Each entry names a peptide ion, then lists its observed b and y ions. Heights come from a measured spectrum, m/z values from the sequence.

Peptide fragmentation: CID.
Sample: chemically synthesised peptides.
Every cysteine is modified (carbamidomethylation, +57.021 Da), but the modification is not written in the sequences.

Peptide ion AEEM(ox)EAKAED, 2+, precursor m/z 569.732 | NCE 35
503.213	100 b9++
469.692	35 y8++
876.377	30 b8
805.340	29 b7
462.219	17 y4
677.245	17 b6
477.165	15 b4
533.257	14 y5
534.214	14 y9++
403.173	11 b7++
809.335	10 y7
201.087	9 b2
606.208	9 b5
263.087	7 y2
334.124	7 y3
438.692	7 b8++
938.377	7 y8
1005.419	5 b9
662.299	4 y6
330.130	2 b3

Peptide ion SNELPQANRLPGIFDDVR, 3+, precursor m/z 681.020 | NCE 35
799.426	100 y14++
918.468	15 y8
855.968	14 y15++
920.489	13 y16++
884.437	11 b16++
444.209	9 b4
562.296	9 b10++
651.310	7 y5
274.187	6 y2
331.125	6 b3
459.738	5 y8++
695.875	4 b13++
1123.585	4 b10
202.082	2 b2
505.754	2 b9++
594.330	2 y10++
669.320	2 b6
686.870	2 y12++
750.900	2 y13++
821.415	2 y7

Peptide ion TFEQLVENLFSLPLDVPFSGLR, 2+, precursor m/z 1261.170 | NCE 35
1100.610	100 y10
676.378	30 y6
1300.726	19 y12
1421.731	15 b12
1213.694	14 y11
1447.794	13 y13
775.446	9 y7
1221.615	9 b10
1845.963	9 b16
1074.547	8 b9
890.473	5 y8
1308.647	5 b11
1674.921	3 y15
1803.964	3 y16
718.377	2 b6
1560.878	2 y14
847.420	1 b7
1746.895	1 b15

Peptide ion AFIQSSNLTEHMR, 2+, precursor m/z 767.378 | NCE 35
1074.500	100 y9
658.325	80 y11++
673.309	51 y5
987.468	49 y8
1202.558	37 y10
601.783	31 y10++
443.218	29 y3
572.261	29 y4
900.436	26 y7
786.393	19 y6
861.446	13 b8
1359.636	13 b12
306.159	12 y2
1228.596	12 b11
731.859	11 y12++
332.197	7 b3
547.287	7 b5
1315.642	6 y11
748.362	5 b7
1091.537	5 b10
634.320	4 b6
962.494	4 b9
219.113	3 b2
460.255	3 b4
537.753	3 y9++
614.801	1 b11++

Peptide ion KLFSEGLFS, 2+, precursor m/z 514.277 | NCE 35
775.435	100 b7
922.503	72 b8
461.755	70 b8++
253.118	43 y2
389.255	22 b3
639.298	19 y6
605.329	15 b5
786.367	9 y7
423.224	8 y4
476.287	8 b4
242.186	5 b2
388.221	4 b7++
552.266	4 y5
662.351	4 b6
899.451	2 y8
366.202	1 y3

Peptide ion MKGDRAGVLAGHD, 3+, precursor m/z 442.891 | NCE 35
534.265	100 y11++
399.162	31 y4
598.313	30 y12++
528.785	10 b11++
408.213	9 b8++
432.191	6 b4
260.143	5 b2
512.246	4 y5
328.125	3 y3
464.755	3 b9++
505.754	3 y10++
271.104	2 y2
448.241	2 y9++
500.274	2 b10++
597.314	2 b12++
256.627	1 y5++
611.315	1 y6

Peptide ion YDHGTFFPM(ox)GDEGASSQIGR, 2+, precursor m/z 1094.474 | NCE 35
1076.497	100 y11
1320.585	85 y13
868.362	84 b7
955.429	61 y18++
904.448	36 y9
721.294	31 b6
1467.653	31 y14
775.406	21 y8
1284.499	18 b11
1614.722	11 y15
1772.791	11 y17
647.347	10 y6
574.226	8 b5
1019.475	8 y10
965.415	7 b8
1012.942	7 y19++
1169.472	7 b10
1413.542	7 b12
473.178	5 b4
560.315	5 y5
886.899	5 y17++
922.365	5 b17++
1007.418	5 b19++
416.156	3 b3
642.753	3 b11++
660.796	3 y13++
707.274	3 b12++
718.384	3 y7
858.388	3 y16++
978.907	3 b18++
1112.451	3 b9
1223.532	3 y12
1470.563	3 b13
1541.600	3 b14
1628.632	3 b15
1715.664	3 b16
1843.723	3 b17
1956.807	3 b18
734.330	2 y14++
735.785	2 b13++
771.304	2 b14++

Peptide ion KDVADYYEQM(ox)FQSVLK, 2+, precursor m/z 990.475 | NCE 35
1451.688	100 y11
1288.624	75 y10
1125.561	52 y9
529.262	46 b5
855.388	36 b7
1566.714	31 y12
692.325	26 b6
721.424	25 y6
1534.652	24 b12
868.460	22 y7
1637.752	21 y13
1720.752	21 b14
446.297	18 y4
1112.490	16 b9
1259.525	15 b10
1406.593	15 b11
1833.836	13 b15
917.422	12 b15++
926.427	11 y15++
1736.820	11 y14
1851.847	11 y15
811.346	9 b13++
996.518	9 y8
1621.684	9 b13
414.235	8 b4
574.356	7 y5
359.265	6 y3
343.198	5 b3
860.880	5 b14++
703.800	4 b11++
767.830	3 b12++
556.748	2 b9++
630.266	2 b10++
726.347	2 y11++
783.861	2 y12++
819.379	2 y13++
563.284	1 y9++